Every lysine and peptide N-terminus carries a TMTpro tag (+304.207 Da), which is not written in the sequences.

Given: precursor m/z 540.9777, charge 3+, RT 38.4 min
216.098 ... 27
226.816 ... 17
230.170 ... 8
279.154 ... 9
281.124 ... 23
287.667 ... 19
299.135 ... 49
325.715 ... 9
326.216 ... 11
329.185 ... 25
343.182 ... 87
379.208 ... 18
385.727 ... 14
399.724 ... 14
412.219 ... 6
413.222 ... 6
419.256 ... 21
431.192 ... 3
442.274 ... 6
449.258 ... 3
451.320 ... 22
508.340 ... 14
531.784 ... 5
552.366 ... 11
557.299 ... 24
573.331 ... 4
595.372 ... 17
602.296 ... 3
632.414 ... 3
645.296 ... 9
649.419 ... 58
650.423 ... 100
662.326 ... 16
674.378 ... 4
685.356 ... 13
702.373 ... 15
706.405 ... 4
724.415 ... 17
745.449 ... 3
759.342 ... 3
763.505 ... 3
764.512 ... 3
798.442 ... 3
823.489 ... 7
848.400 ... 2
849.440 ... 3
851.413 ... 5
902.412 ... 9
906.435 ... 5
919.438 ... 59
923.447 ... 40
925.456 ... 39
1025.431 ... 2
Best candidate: HDQIVESGK (confident, 99%)
Mods: only the fixed ones; Monoisotopic mass: 1619.9128 Da; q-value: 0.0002; From protein: DUF4142 domain-containing protein (Bd0172, Q6MRB8); Organism: Bdellovibrio bacteriovorus
Fragment matches: 279.154 = b2^2, 343.182 = b3^2, 399.724 = b4^2, 442.274 = b1, 449.258 = b5^2, 451.320 = y1, 508.340 = y2, 557.299 = b2, 595.372 = y3, 685.356 = b3, 706.405 = y4-H2O, 724.415 = y4, 798.442 = b4, 823.489 = y5

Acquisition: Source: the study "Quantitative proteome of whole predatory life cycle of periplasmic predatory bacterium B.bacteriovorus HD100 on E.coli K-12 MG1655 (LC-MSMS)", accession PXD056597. Derived from Bdellovibrio bacteriovorus HD100. Sample conditions: strain: HD100 and K-12 MG1655; material: cell pellet; genotype: wild type; medium: Ca/HEPES buffer. The proteins underwent trypsin digestion. Measured on Orbitrap Fusion Lumos.